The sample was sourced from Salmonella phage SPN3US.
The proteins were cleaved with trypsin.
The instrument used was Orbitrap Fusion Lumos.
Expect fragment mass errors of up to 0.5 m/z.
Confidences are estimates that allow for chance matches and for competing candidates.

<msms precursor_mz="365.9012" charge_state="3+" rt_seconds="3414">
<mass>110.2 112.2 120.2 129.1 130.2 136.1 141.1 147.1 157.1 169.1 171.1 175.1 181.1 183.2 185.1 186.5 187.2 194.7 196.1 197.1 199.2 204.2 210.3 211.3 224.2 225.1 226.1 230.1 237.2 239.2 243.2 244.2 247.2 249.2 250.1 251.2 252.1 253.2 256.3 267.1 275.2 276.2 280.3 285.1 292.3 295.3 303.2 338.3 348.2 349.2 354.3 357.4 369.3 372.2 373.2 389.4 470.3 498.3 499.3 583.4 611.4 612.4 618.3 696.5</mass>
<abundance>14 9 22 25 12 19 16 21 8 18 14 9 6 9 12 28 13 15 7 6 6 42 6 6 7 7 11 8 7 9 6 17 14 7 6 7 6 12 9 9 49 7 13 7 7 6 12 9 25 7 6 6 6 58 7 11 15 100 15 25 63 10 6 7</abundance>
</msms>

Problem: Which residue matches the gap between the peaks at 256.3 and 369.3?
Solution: With a residue mass of 113.1, leucine or isoleucine (L/I) matches the gap of 113.0.

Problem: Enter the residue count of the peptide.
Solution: Number of residues: 10.

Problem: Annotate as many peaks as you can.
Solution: 498.3 = b4, 611.4 = b5, 372.2 = y4, 275.2 = y3, 204.2 = y2, 147.1 = y1, 499.3 = b4 M+1, 470.3 = a4, 612.4 = b5 M+1, 256.3 = b2, 239.2 = b2-NH3, 373.2 = y4 M+1, 369.3 = b3, 243.2 = y5++

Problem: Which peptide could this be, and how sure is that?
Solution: VRLEILPAGK (confidence 0.99)